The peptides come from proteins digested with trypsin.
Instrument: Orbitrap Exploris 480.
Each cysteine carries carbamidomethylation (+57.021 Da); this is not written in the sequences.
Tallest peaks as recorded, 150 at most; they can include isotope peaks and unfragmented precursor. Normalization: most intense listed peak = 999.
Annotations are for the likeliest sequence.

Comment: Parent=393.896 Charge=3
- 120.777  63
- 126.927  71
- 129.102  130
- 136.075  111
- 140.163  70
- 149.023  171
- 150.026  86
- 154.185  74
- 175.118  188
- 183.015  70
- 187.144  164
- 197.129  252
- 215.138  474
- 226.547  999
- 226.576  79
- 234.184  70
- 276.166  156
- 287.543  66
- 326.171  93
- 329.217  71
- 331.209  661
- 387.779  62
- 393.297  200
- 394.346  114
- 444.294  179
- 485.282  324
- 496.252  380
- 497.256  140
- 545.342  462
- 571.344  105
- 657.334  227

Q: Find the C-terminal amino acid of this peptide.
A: Arginine (R).

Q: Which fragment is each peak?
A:
136.075 imm(Y)
175.118 y(1)
276.166 y(2)
329.217 b(3)
496.252 y(4)
497.256 y(4) isotope
571.344 b(5)

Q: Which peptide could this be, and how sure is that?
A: KTVLEIGYTR (0.99)